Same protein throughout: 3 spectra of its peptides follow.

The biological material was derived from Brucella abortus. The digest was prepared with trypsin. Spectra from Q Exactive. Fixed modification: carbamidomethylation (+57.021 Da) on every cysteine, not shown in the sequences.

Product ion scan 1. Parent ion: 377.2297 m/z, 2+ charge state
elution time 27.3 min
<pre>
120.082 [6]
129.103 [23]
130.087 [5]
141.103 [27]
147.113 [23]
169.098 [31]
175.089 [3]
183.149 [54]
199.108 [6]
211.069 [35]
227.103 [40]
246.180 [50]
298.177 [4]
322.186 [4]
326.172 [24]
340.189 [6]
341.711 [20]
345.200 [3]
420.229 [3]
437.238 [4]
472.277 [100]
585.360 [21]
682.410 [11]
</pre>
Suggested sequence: APLPEVK 0.99
Ions assigned:
147.113  y1+
246.180  y2+
472.277  y4+
585.360  y5+
682.410  y6+
341.711  y6++
169.098  b2+
129.103  y1-H2O+
130.087  y1-NH3+
141.103  a2+
199.108  int PE-CO
227.103  int PE
326.172  int PEV
340.189  int LPE
437.238  int PLPE

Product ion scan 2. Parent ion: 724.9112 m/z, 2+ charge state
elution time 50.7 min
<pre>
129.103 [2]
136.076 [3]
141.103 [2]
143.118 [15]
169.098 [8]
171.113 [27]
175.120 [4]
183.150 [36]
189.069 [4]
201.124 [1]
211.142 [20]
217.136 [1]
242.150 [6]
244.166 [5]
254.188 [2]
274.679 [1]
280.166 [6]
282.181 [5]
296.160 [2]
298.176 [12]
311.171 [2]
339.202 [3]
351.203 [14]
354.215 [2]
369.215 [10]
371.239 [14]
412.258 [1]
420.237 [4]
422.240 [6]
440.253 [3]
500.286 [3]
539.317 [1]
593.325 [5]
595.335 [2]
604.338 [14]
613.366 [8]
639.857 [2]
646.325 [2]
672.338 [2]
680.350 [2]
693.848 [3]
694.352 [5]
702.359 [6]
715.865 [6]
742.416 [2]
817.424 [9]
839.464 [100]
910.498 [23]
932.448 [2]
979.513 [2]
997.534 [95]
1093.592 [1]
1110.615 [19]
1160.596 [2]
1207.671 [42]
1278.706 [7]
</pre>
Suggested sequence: AVAPISAPELEPVR 0.99
Ions assigned:
175.120  y1+
371.239  y3+
500.286  y4+
613.366  y5+
742.416  y6+
839.464  y7+
420.237  y7++
910.498  y8+
997.534  y9+
1110.615  y10+
1207.671  y11+
604.338  y11++
1278.706  y12+
639.857  y12++
171.113  b2+
242.150  b3+
339.202  b4+
539.317  b6+
354.215  y3-NH3+
979.513  y9-H2O+
1093.592  y10-NH3+
595.335  y11-H2O++
143.118  a2+
141.103  int AP-CO
169.098  int AP
201.124  int IS
280.166  int PIS-H2O
282.181  int API
298.176  int PIS
369.215  int APIS

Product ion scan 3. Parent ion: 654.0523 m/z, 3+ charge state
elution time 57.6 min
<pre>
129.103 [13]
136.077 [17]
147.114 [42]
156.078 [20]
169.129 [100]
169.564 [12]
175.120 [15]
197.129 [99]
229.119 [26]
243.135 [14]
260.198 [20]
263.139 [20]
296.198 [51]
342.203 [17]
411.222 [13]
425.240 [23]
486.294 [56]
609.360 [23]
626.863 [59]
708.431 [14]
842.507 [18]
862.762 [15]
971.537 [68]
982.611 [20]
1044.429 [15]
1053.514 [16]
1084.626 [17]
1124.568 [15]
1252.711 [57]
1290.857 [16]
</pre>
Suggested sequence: VPVVELAPAIEVEKPEIK 0.99
Ions assigned:
147.114  y1+
260.198  y2+
486.294  y4+
842.507  y7+
971.537  y8+
1084.626  y9+
1252.711  y11+
626.863  y11++
197.129  b2+
296.198  b3+
708.431  b7+
129.103  y1-H2O+
229.119  int VE
243.135  int EL
342.203  int VEL
411.222  int ELAP
425.240  int PVVE
609.360  int PVVELA

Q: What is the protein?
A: HemY N-terminal domain-containing protein (BruAb1_1861, Q57B11).

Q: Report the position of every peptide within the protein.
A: VPVVELAPAIEVEKPEIK (425-442), APLPEVK (443-449), AVAPISAPELEPVR (450-463).

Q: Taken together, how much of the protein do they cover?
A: covered=39; length=523 residues; coverage=7%